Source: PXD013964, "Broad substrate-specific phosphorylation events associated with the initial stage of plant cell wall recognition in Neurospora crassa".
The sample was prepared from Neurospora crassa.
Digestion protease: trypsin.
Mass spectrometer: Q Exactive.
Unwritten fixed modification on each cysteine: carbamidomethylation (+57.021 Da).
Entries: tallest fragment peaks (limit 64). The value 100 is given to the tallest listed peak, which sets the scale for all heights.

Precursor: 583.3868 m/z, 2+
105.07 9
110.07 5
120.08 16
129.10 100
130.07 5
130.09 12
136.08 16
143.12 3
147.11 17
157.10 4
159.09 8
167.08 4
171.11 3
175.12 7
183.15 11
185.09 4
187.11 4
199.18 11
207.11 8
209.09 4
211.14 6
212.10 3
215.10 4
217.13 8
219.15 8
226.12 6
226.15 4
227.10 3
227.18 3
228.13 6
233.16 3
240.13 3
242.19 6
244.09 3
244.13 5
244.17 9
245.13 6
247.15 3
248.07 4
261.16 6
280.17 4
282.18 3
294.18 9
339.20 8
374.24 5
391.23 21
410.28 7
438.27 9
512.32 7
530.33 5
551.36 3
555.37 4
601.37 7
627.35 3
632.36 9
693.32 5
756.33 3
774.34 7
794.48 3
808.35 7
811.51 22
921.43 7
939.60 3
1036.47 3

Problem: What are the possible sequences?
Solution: ILKPIAGVLNK
Match probability: 99%

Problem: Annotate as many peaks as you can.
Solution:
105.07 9 n/a
110.07 5 n/a
120.08 16 n/a
129.10 100 y1-H2O+
130.07 5 n/a
130.09 12 y1-NH3+
136.08 16 n/a
143.12 3 n/a
147.11 17 y1+
157.10 4 n/a
159.09 8 n/a
167.08 4 n/a
171.11 3 n/a
175.12 7 n/a
183.15 11 n/a
185.09 4 n/a
187.11 4 n/a
199.18 11 a2+
207.11 8 n/a
209.09 4 n/a
211.14 6 n/a
212.10 3 n/a
215.10 4 n/a
217.13 8 n/a
219.15 8 n/a
226.12 6 n/a
226.15 4 n/a
227.10 3 n/a
227.18 3 b2+
228.13 6 n/a
233.16 3 n/a
240.13 3 n/a
242.19 6 n/a
244.09 3 n/a
244.13 5 y2-NH3+
244.17 9 n/a
245.13 6 n/a
247.15 3 n/a
248.07 4 n/a
261.16 6 y2+
280.17 4 n/a
282.18 3 n/a
294.18 9 n/a
339.20 8 n/a
374.24 5 y3+
391.23 21 n/a
410.28 7 n/a
438.27 9 n/a
512.32 7 n/a
530.33 5 y5+
551.36 3 n/a
555.37 4 n/a
601.37 7 y6+
627.35 3 n/a
632.36 9 n/a
693.32 5 n/a
756.33 3 n/a
774.34 7 n/a
794.48 3 y8-NH3+
808.35 7 n/a
811.51 22 y8+
921.43 7 n/a
939.60 3 y9+
1036.47 3 n/a

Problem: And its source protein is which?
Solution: NADH-ubiquinone oxidoreductase 40 kDa subunit, mitochondrial (nuo40, P25284), residues 290 to 300.

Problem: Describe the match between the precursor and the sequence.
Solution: theoretical_mz=583.3870; error=-0.3 ppm.

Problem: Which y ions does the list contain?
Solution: y1, y2, y3, y5, y6, y8 and y9.

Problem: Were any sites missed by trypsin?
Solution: There are none.